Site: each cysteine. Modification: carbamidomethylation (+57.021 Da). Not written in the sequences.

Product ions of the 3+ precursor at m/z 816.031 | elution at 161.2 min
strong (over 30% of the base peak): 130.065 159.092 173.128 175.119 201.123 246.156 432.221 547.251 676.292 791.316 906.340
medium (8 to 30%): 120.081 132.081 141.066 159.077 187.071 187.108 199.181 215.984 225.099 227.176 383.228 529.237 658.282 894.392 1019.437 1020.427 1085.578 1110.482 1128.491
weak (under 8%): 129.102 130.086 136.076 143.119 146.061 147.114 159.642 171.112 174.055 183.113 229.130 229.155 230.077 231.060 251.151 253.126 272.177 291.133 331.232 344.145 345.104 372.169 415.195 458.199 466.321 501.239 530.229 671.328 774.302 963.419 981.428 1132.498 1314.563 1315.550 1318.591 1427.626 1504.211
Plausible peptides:
#1 ADNDDLLHSFWLLDDEN[Deamidated]GEAR - 0.99
Molecular formula: C105H152N28O40
Share of listed intensity explained: 66%
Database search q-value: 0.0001
Protein: Autonomous glycyl radical cofactor (grcA, B4F057)
Organism: Proteus mirabilis
Observed mass: 2445.071 Da
Order taken from the database: A1-D2, N3-H8, G18-E19
Assigned peaks: 432.221 = y4 | 159.092 = Imm-W | 246.156 = y2 | 906.340 = y8 | 676.292 = y6 | 547.251 = y5 | 791.316 = y7 | 175.119 = y1 | 1019.437 = y9 | 199.181 = internal-LL-CO | 529.237 = y5-H2O | 227.176 = internal-LL | 1110.482 = b10-H2O | 159.077 = a2 | 225.099 = internal-HS | 1128.491 = b10 | 894.392 = b8 | 120.081 = Imm-F | 187.071 = b2 | 658.282 = y6-H2O | 981.428 = b9 | 1314.563 = b11 | 251.151 = internal-LH | 230.077 = internal-DN | 963.419 = b9-H2O | 1132.498 = y10 | 1318.591 = y11 | 415.195 = y4-NH3 | 372.169 = internal-HSF | 345.104 = internal-DND | 344.145 = internal-DDL | 774.302 = y7-NH3 | 231.060 = internal-DD | 229.130 = y2-NH3

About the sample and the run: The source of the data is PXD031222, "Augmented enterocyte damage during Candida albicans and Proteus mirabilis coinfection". The study covers Candida albicans and Proteus mirabilis HI4320. Sample conditions: strain: HI4320; medium: KBM cell culture medium; treatment: none (unconditioned medium); time: 5 h. Digestion enzyme: trypsin. Acquisition was done on Q Exactive HF.